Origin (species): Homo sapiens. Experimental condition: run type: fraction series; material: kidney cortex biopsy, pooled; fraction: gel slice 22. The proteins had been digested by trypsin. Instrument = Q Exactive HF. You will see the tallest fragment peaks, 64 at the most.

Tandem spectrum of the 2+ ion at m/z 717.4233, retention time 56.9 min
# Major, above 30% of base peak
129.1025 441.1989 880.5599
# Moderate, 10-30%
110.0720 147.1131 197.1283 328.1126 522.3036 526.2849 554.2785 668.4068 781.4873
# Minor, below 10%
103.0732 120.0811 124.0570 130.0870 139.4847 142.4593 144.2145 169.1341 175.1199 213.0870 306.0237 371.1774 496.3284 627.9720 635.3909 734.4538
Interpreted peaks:
mz,ion
110.07,imm H
129.10,y1-H2O
130.09,y1-NH3
147.11,y1
169.13,a2
197.13,b2
441.20,b4
496.33,y4
526.28,a5
554.28,b5
668.41,y6
781.49,y7
880.56,y8
Assignment: [Delta:H(2)C(2)]-LGEDIVITAHVLK (probable, 85%)
PTMs: an acetaldehyde adduct on the N-terminus; Calculated mass: 1432.8290 Da; Precursor error: +2.1 ppm; Backbone bonds with an ion: 7 of 12; Protein: Acyl-coenzyme A thioesterase 13 (ACOT13, Q9NPJ3); Protein's organism: Homo sapiens